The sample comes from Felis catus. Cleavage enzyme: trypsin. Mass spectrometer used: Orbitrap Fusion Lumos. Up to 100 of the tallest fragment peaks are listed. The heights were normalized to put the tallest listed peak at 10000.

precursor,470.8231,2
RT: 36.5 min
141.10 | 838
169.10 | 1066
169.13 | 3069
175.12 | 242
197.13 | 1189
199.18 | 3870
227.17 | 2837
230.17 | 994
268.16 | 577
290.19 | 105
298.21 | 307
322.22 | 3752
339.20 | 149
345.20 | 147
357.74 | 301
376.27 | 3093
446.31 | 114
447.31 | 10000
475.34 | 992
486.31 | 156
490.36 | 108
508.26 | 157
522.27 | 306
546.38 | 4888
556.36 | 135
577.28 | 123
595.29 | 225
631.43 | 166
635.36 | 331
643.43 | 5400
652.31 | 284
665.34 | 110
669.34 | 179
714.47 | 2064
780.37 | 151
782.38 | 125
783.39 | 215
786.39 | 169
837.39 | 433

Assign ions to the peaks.
376.27 y1, 447.31 y2, 546.38 y3, 643.43 y4, 322.22 y4++, 714.47 y5, 357.74 y5++, 227.17 b2, 298.21 b3, 199.18 a2, 141.10 int. AP-CO, 169.10 int. AP, 169.13 int. PV-CO, 197.13 int. PV, 268.16 int. APV, 339.20 int. APVA, 230.17 tag ion

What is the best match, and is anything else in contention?
* LIAPVAK(+229.16) (prob. 95%)

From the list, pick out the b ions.
b2 and b3.

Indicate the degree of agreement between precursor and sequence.
The calculated m/z comes out at 470.8233, for an error of -0.4 ppm.

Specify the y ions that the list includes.
y1, y2, y3, y4 and y5.

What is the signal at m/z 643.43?
m/z 643.43 is identified as y4, representing the last 4 residues (PVAK), charge 1+.